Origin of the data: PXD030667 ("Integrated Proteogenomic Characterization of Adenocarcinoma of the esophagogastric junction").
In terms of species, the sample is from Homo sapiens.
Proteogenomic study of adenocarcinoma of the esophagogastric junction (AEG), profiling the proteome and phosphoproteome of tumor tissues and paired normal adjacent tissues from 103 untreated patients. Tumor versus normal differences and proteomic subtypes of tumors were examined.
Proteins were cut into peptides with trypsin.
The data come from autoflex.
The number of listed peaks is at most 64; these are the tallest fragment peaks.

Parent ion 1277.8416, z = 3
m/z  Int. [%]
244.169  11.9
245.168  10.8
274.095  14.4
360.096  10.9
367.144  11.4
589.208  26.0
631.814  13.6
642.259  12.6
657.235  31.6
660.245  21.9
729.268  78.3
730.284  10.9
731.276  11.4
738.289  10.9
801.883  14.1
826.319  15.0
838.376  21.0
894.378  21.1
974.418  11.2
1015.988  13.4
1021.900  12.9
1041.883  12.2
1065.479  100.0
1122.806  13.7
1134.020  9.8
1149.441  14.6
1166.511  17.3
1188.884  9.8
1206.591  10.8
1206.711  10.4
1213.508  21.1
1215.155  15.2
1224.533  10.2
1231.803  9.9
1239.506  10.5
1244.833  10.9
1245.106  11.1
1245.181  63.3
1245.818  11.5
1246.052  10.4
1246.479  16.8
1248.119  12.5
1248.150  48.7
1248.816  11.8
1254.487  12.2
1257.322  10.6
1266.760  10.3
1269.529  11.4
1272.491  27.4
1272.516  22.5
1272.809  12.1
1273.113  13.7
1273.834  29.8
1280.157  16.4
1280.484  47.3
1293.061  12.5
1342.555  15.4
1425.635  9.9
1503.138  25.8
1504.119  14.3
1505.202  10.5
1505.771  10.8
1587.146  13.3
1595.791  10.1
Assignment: AAEDDSAS[+79.9663]PPGAAS[+79.9663]DAEPGDEERPGLQVDC[+57.0215]VVC[+57.0215]GDK
Assignment confidence: 60%
Observed mass: 3830.503 Da
Annotated peaks: y14^2 = 801.883, y19^2 = 1065.479, y28^2 = 1503.138, b6 = 589.208, b7 = 660.245, y24-H3PO4^2 = 1293.061, b8-H3PO4 = 729.268, b9-H3PO4 = 826.319, precursor-H3PO4^3 = 1245.181